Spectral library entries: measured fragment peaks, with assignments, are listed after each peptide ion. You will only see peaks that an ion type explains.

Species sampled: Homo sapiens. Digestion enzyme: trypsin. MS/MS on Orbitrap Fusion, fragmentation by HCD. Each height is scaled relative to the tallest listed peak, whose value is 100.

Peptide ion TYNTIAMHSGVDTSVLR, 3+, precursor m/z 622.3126
1272.64;21 "y12"
1202.60;17 "y11 iso1"
1201.60;16 "y11"
1070.56;41 "y10"
1053.55;2 "y10-H2O iso1"
1052.55;2 "y10-H2O"
933.50;67 "y9"
915.49;4 "y9-H2O"
846.47;32 "y8"
801.41;24 "y15++ iso1"
800.91;14 "y15++"
792.40;12 "y15-NH3++"
791.91;7 "y15-H2O++"
789.44;5 "y7"
743.89;8 "y14++"
734.88;2 "y14-H2O++"
693.87;7 "y13++ iso1"
693.37;6 "y13++"
690.38;12 "y6"
637.32;12 "y12++ iso1"
636.82;11 "y12++"
627.82;6 "y12-H2O++"
601.30;5 "y11++"
575.35;24 "y5"
535.78;23 "y10++"
526.78;12 "y10-H2O++"
480.21;2 "b4"
474.30;4 "y4"
462.20;2 "b4-H2O"
400.22;8 "internal-NTIA"
379.16;2 "b3"
361.15;4 "b3-H2O"
356.14;1 "internal-MHS"
340.14;5 "internal-AMH"
329.18;6 "internal-NTI"
311.17;4 "internal-NTI-H2O"
286.18;5 "internal-TIA"
278.12;2 "internal-YN"
269.11;5 "internal-MH"
265.12;10 "b2"
237.12;100 "a2"
225.10;3 "internal-HS"
216.10;11 "internal-NT"
198.09;5 "internal-NT-H2O"
188.10;2 "internal-NT-CO"
175.12;6 "y1"
136.08;14 "immonium Y"
Confidence: 0.99

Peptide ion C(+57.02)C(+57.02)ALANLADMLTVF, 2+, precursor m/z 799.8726
1120.46;11 "b10"
989.42;100 "b9"
972.38;14 "b9-NH3"
874.39;5 "b8"
857.37;18 "b8-NH3"
803.35;27 "b7"
786.32;20 "b7-NH3"
690.27;55 "b6"
673.24;19 "b6-NH3"
576.23;22 "b5"
505.19;22 "b4"
414.20;6 "internal-NLAD"
392.10;41 "b3"
321.07;7 "b2"
265.15;7 "y2"
247.07;5 "internal-DM"
245.13;5 "internal-ML"
201.12;13 "internal-TV"
173.13;17 "internal-TV-CO"
166.09;5 "y1"
Confidence: 0.99